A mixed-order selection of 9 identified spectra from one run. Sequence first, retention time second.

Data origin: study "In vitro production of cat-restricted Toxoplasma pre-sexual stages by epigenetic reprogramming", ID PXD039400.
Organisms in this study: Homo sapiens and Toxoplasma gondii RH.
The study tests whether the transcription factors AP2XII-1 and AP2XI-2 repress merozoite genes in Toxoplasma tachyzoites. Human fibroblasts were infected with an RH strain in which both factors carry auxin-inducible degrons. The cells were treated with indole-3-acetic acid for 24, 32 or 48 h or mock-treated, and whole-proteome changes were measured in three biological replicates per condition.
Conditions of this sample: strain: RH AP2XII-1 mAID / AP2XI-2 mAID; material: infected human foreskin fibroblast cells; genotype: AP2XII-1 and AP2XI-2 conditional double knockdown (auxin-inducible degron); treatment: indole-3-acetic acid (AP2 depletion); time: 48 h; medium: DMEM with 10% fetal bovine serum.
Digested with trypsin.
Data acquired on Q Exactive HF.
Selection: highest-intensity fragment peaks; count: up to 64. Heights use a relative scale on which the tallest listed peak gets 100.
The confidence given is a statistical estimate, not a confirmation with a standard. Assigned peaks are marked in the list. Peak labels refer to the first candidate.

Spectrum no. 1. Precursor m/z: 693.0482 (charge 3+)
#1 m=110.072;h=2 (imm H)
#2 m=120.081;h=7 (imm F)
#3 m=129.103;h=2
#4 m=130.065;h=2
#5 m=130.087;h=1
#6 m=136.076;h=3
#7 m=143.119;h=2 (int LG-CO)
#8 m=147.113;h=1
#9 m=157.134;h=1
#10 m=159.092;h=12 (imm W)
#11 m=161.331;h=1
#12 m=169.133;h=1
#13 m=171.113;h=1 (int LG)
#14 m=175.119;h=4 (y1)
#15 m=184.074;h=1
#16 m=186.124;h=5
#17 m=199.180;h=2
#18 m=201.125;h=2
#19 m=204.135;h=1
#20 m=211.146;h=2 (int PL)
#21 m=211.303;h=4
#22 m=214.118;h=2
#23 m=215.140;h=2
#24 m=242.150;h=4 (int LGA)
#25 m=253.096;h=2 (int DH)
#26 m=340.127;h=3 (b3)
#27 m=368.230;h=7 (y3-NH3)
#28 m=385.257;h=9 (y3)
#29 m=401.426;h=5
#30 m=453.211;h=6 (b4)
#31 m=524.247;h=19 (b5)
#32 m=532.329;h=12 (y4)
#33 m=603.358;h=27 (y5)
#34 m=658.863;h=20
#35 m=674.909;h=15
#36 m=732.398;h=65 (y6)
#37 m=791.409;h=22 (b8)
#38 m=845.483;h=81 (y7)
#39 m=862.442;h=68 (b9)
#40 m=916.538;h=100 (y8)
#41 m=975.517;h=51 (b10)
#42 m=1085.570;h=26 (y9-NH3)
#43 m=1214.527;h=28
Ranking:
#1 SDHLAPLGALWALEAFPLR [99%]
tR = 355.6 min

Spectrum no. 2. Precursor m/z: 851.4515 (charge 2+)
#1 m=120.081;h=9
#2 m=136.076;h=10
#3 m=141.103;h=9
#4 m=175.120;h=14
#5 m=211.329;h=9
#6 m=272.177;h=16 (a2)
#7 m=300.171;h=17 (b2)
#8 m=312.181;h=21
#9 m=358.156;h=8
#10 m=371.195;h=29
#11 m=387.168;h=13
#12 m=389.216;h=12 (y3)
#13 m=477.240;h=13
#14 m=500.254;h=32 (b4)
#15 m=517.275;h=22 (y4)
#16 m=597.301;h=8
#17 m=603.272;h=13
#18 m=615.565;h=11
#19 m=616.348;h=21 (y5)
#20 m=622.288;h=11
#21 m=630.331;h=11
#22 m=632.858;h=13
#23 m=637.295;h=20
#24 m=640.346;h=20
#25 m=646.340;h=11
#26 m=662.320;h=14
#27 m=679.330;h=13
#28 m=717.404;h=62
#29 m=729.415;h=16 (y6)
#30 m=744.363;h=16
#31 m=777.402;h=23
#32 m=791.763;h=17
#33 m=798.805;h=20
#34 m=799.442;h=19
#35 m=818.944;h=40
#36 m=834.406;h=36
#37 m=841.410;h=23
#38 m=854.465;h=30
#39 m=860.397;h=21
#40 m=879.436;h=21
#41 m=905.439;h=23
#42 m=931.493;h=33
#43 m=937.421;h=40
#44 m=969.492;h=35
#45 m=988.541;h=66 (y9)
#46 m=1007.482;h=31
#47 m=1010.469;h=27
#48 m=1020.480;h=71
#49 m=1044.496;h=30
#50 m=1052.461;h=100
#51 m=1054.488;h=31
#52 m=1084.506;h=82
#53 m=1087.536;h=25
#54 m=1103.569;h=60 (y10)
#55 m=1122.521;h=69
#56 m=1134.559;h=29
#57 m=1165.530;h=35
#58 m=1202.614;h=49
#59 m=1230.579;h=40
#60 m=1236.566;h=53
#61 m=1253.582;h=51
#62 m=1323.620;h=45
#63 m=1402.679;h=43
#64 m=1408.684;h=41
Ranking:
#1 LWAEVDGTTLVQNQK [90%]
tR = 111.0 min

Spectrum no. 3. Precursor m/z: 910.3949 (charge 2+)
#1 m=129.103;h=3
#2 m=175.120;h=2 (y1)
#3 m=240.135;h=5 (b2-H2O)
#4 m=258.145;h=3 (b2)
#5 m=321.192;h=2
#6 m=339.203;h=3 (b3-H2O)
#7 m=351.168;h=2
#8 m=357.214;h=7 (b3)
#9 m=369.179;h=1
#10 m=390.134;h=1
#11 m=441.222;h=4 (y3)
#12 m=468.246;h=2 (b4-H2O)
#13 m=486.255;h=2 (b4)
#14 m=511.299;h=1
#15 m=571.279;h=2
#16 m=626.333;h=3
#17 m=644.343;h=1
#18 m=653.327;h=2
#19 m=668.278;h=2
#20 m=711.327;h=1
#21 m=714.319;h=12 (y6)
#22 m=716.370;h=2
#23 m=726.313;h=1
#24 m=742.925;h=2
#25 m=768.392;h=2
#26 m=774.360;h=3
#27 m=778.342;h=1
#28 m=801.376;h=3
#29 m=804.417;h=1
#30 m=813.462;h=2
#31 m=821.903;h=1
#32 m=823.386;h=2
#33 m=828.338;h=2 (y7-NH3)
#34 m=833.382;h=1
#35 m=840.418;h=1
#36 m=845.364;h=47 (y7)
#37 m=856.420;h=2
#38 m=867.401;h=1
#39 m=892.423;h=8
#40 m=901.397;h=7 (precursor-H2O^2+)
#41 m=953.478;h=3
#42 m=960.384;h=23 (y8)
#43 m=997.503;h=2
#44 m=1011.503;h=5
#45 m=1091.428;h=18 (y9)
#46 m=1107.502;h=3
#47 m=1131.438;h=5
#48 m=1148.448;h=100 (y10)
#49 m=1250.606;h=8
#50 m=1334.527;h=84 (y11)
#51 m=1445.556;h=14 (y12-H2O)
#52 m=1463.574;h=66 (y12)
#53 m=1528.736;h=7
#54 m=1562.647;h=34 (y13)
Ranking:
#1 EKVEWGMDMGSEHER [99%]
tR = 62.1 min

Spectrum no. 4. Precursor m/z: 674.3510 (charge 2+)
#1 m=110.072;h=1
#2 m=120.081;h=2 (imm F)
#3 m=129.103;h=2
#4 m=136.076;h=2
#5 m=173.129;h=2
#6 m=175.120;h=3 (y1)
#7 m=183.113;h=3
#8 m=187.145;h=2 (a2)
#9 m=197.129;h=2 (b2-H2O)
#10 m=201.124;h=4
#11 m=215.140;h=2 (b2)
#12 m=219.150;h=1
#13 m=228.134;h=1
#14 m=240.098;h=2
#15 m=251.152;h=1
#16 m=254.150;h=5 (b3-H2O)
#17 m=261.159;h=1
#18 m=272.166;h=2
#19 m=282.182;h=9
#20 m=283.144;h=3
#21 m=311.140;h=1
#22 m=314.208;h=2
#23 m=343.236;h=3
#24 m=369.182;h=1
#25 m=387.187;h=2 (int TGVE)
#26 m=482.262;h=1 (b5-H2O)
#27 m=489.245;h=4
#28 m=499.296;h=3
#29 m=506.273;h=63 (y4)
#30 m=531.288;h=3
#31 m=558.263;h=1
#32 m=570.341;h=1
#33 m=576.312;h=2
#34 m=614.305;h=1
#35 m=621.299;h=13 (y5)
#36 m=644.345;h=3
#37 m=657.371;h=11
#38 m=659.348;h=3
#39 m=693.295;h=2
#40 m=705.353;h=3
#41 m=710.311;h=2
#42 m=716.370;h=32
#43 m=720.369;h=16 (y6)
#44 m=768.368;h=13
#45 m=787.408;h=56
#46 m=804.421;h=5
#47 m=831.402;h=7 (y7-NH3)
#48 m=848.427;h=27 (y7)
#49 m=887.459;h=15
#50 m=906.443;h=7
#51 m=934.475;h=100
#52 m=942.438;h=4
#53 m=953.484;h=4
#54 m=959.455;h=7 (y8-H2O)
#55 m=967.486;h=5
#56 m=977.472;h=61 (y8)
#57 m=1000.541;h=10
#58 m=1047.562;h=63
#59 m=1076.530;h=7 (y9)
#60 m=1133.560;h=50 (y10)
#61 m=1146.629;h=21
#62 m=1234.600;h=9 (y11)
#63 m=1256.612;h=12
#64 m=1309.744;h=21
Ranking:
#1 LTGVEQVDPFSR [99%]
Another precursor seems to contribute: VTVLFAGQNIER (2+, m/z 673.88): b2 = 201.124; y4 = 531.288; y5 = 659.348; y6 = 716.370; y7 = 787.408; y8 = 934.475; y9 = 1047.562; y10 = 1146.629
tR = 106.4 min

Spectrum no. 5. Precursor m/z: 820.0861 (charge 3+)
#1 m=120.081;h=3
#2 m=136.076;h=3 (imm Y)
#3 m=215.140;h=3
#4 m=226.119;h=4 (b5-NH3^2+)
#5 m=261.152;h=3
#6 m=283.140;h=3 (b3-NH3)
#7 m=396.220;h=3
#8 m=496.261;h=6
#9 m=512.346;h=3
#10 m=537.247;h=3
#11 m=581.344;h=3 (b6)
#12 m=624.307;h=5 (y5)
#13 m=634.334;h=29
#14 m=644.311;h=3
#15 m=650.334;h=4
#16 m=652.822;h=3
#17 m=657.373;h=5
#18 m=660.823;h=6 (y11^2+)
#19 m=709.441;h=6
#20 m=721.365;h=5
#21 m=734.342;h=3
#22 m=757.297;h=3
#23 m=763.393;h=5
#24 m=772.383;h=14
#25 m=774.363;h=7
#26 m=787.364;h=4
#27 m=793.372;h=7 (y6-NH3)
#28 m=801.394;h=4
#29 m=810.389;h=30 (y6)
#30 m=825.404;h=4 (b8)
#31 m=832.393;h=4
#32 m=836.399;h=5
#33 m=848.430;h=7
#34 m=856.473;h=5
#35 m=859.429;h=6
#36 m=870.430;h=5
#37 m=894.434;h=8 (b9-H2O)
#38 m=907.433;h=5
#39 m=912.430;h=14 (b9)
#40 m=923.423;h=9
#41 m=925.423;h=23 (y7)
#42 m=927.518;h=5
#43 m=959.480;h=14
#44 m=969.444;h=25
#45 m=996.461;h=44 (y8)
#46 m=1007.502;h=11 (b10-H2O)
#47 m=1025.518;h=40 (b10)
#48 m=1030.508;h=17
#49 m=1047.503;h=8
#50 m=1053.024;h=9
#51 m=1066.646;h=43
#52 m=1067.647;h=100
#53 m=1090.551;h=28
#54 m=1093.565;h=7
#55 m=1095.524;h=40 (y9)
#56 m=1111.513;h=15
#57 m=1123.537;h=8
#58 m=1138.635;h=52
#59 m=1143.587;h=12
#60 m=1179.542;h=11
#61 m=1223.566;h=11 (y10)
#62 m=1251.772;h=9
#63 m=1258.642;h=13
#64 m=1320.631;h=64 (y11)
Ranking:
#1 KGNPALEDSLIPQVADWYANTR [99%]
tR = 238.5 min

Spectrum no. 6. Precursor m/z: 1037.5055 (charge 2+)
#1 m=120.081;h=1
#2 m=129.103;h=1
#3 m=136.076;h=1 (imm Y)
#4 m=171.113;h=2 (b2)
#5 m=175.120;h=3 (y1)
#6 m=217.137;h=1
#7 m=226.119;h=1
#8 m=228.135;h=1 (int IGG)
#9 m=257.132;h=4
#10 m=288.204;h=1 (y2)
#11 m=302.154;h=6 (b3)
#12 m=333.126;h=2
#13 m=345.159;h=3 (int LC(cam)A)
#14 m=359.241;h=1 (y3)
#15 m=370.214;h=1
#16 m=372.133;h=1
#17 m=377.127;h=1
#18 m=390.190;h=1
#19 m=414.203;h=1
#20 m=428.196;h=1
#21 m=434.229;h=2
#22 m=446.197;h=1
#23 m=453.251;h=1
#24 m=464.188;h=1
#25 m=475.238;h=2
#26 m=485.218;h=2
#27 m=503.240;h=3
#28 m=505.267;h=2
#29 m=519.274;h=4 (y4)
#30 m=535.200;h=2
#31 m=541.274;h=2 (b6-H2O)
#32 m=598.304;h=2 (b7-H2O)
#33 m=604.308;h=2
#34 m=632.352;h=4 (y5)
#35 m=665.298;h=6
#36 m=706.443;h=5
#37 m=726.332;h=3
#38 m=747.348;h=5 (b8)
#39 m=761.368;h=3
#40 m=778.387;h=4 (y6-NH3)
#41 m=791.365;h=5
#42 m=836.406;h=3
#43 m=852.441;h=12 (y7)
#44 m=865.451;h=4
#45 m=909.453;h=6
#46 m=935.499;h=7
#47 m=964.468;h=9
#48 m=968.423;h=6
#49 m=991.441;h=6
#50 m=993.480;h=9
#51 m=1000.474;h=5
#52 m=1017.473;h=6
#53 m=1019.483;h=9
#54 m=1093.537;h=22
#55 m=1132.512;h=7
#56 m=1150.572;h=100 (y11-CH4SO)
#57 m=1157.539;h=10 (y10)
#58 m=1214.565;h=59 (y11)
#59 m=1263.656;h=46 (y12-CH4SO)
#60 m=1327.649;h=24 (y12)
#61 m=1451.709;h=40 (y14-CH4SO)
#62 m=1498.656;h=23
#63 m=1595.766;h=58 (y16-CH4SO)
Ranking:
#1 VAMIGSGMIGGTM(ox)GYLC(cam)ALR [99%]
tR = 216.8 min

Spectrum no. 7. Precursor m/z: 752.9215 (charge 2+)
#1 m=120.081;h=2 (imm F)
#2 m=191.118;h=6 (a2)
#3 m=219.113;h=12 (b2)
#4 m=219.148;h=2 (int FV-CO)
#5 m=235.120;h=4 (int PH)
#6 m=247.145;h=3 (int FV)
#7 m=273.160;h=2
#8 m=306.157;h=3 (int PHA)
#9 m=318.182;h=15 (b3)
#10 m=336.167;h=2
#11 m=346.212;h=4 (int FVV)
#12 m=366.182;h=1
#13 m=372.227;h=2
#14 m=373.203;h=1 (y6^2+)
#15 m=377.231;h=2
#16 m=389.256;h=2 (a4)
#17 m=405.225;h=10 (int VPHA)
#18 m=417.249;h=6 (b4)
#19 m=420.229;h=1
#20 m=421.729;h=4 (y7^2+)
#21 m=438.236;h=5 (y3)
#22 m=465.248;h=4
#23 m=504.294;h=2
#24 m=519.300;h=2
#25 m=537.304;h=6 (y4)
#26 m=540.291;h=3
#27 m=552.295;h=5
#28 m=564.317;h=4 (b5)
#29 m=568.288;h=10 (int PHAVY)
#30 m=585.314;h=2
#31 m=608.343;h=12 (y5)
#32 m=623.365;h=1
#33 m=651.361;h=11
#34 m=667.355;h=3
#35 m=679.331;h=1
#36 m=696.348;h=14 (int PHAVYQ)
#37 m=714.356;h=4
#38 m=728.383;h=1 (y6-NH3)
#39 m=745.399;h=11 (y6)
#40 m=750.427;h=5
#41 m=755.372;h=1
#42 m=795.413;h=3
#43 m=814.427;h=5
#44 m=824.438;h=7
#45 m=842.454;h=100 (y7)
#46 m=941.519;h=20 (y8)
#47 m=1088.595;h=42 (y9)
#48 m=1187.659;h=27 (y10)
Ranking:
#1 AFVVFVPHAVYQK [99%]
tR = 144.6 min

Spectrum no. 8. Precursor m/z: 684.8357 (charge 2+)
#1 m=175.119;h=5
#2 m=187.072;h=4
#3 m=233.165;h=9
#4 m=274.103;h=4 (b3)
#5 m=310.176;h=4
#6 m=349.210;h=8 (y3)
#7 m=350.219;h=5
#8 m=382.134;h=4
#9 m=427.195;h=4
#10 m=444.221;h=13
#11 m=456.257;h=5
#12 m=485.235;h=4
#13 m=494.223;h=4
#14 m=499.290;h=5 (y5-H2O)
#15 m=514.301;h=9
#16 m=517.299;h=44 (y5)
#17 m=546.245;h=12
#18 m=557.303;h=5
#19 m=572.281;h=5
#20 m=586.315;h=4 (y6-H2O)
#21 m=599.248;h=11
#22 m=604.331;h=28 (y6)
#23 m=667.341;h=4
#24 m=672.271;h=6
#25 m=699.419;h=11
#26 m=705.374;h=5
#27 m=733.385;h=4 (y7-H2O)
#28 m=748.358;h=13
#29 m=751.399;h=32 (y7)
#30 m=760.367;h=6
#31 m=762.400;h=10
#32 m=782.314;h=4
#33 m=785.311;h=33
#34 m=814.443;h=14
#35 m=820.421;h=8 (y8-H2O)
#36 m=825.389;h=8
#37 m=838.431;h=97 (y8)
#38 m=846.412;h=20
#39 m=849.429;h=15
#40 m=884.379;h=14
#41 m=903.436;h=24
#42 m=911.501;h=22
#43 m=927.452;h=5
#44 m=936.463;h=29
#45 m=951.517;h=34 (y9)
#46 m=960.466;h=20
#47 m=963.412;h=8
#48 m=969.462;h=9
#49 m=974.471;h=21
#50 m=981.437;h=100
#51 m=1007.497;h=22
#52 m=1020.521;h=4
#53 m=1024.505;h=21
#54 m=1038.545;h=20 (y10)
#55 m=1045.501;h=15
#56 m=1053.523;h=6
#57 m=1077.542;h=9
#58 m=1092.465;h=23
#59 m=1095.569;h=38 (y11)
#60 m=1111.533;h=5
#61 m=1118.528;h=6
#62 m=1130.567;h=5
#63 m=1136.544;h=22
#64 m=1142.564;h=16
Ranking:
#1 SGEGSLSFSPATTK [99%]
Another precursor seems to contribute: FIQPVGEC(cam)EYK (2+, m/z 685.33): y2 = 310.176; y4 = 599.248; y6 = 785.311; y7 = 884.379; y8 = 981.437
tR = 61.1 min

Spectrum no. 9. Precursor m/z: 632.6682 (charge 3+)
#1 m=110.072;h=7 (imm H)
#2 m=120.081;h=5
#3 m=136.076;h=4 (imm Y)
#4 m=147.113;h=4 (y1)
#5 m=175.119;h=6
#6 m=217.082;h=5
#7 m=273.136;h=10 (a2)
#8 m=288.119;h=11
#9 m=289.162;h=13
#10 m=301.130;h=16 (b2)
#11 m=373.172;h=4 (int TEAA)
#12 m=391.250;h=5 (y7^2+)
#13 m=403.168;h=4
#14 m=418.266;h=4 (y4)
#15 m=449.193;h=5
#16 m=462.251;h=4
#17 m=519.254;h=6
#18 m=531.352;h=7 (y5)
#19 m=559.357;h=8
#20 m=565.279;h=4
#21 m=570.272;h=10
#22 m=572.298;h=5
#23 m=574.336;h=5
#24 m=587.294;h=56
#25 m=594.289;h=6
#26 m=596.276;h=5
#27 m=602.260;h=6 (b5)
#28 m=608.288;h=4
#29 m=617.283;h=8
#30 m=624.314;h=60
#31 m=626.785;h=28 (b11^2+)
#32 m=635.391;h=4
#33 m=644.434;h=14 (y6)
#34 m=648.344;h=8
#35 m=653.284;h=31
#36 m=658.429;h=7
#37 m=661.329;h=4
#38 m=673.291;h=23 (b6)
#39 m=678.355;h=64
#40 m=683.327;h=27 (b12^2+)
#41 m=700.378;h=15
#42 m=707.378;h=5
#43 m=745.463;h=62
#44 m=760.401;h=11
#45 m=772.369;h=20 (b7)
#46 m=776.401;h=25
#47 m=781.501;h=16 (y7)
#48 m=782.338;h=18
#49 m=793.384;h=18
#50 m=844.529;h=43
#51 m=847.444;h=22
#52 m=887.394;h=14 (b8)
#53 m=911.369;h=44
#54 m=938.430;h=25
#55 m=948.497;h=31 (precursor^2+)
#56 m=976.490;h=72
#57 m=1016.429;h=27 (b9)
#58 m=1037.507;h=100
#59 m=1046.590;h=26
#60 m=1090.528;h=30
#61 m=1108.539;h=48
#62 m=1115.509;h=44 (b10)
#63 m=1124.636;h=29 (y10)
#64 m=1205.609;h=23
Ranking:
#1 HYTEAAVDEVHLLTAVK [99%]
Another precursor seems to contribute: RAPFDLFENR (2+, m/z 632.83): y1 = 175.119; y2 = 289.162; y4 = 565.279; b5 = 587.294; y5 = 678.355; b6 = 700.378; y6 = 793.384; b7 = 847.444; b8 = 976.490; y8 = 1037.507; b9 = 1090.528; y9 = 1108.539
tR = 129.9 min